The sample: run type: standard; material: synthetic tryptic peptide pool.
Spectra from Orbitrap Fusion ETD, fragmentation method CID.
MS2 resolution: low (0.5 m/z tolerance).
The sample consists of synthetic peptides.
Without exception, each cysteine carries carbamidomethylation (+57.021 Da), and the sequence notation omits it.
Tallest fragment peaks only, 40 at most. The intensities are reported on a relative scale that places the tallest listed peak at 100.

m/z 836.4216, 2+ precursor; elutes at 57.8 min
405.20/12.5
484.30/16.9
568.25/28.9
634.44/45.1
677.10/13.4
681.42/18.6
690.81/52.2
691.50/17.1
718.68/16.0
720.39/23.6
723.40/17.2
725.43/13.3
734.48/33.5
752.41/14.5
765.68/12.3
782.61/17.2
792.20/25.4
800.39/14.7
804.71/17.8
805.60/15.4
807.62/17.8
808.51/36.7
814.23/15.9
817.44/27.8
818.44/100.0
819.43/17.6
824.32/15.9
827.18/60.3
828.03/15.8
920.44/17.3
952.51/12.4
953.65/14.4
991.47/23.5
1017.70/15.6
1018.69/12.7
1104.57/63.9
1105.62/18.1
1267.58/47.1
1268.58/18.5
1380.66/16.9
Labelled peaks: y4+ at 405.20; y5+ at 568.25; y6+ at 681.42; y7+ at 752.41; y9+ at 952.51; b6+ at 720.39; b8+ at 920.44; b9+ at 991.47; b10+ at 1104.57; b11+ at 1267.58; b11++ at 634.44; b12+ at 1380.66; b12++ at 690.81; b13++ at 734.48; precursor-H2O++ at 827.18; b10+ 13C at 1105.62; b11+ 13C at 1268.58
Best match: HWEGPISLALYLSDA (99%)
Precursor mass error: -1.1 ppm; Cleavages seen: 7 of 14; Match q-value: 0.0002; Order taken from the database: H1-I6, S7-L8, D14-A15